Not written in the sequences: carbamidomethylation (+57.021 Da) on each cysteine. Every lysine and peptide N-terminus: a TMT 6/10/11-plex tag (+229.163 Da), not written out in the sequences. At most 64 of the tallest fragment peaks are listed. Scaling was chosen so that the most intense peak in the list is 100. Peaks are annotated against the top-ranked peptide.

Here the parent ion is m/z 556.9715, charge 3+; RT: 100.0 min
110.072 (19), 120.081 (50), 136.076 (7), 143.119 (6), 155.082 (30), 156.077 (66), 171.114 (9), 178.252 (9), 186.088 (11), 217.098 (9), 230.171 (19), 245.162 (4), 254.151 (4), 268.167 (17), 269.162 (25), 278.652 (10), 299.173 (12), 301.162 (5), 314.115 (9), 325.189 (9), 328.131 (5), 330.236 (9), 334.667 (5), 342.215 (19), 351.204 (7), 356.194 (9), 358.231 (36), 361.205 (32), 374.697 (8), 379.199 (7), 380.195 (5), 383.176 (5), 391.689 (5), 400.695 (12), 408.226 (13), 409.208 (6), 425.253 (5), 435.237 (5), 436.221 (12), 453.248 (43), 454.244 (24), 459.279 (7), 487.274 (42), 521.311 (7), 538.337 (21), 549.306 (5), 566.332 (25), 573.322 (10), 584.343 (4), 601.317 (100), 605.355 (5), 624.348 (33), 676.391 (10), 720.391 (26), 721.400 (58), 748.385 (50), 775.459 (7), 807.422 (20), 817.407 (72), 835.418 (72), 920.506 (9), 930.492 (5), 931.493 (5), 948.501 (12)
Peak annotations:
* 601.317 = b3+
* 835.418 = b5+
* 817.407 = b5-H2O+
* 156.077 = y1+
* 721.400 = y7+
* 120.081 = F immonium
* 748.385 = b4+
* 453.248 = internal-PGLGQ
* 487.274 = b2+
* 358.231 = b1+
* 624.348 = y6+
* 361.205 = y7++
* 155.082 = internal-PG
* 720.391 = a4+
* 566.332 = internal-PGLGQI
* 269.162 = y2+
* 454.244 = y4+
* 807.422 = a5+
* 110.072 = H immonium
* 230.171 = cleaved tag
* 268.167 = internal-LPG
* 299.173 = internal-LGQ
* 948.501 = b6+
* 186.088 = internal-GQ
* 573.322 = a3+
* 356.194 = internal-GLGQ
* 920.506 = a6+
* 330.236 = a1+
* 171.114 = internal-GL
* 325.189 = internal-PGLG
* 459.279 = a2+
* 143.119 = internal-GL-CO
* 931.493 = b6-H2O+ M+1
* 930.492 = b6-H2O+
* 380.195 = y3-NH3+
Sequences that fit: {"QENFSLPGLGQIH": "99%"}
PTMs: only the fixed ones; Elemental formula: C72[13C]4H118N19[15N]O22; Monoisotopic mass: 1667.8834 Da; Share of listed intensity explained: 81%; Backbone bonds with an ion: 10 of 12; Protein match: Hydrogenase (NiFe) small subunit HydA (Dhaf_2743, B8FWF7); Location: 310-322; Protein's organism: Desulfitobacterium hafniense; Precursor neutral mass: 1667.893 Da; Peptide ends: one end was not made by the enzyme; Order not fixed by the main ion series: G8-L9, G10-Q11

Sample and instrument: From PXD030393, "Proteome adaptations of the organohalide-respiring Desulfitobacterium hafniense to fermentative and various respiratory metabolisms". Origin (species): Desulfitobacterium hafniense DCB-2. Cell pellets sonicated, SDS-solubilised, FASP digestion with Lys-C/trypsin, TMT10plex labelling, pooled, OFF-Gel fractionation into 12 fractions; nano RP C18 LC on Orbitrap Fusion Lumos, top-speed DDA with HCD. Recorded for this sample: strain: DCB-2; material: cells; extract: OFF-Gel peptide fraction; fraction: 05. Enzymatic digestion was performed using trypsin. MS2 spectra: HCD, acquired on Orbitrap Fusion Lumos.